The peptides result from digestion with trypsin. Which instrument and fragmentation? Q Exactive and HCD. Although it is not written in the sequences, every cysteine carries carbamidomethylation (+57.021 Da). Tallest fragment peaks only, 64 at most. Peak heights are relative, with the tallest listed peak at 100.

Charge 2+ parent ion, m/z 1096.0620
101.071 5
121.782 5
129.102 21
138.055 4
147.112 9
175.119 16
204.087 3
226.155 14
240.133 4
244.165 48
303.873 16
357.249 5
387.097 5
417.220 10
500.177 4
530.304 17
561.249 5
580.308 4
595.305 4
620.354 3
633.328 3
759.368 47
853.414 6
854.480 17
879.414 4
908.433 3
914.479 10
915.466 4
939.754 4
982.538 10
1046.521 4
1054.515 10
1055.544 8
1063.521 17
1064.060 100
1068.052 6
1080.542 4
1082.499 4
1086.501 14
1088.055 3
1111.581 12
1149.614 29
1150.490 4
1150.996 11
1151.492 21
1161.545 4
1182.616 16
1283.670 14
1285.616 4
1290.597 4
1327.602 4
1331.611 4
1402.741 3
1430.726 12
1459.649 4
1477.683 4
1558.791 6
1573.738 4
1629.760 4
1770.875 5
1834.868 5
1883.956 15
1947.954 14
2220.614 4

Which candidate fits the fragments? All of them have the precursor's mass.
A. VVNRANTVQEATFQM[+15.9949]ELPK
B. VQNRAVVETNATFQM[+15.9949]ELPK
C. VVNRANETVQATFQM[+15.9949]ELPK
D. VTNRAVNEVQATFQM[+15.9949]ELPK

Answer: A
b and y ions with a match: 16 for A, 14 for B, 14 for C and 14 for D.

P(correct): 99%
Peak labels: imm. Q 101.07, y(1)-H2O 129.10, y(1) 147.11, y(2)-H2O 226.16, y(2) 244.17, y(3) 357.25, y(5) 633.33, b(15) 2+ 853.41, b(8) 854.48, b(9) 982.54, y(18) 2+ 1046.52, precursor-CH4SO 2+ 1064.06, y(9) 1080.54, b(10) 1111.58, b(11) 1182.62, b(12) 1283.67, a(13) 1402.74, b(13) 1430.73, b(14) 1558.79, b(16)-CH4SO 1770.88, b(16) 1834.87, b(17)-CH4SO 1883.96, b(17) 1947.95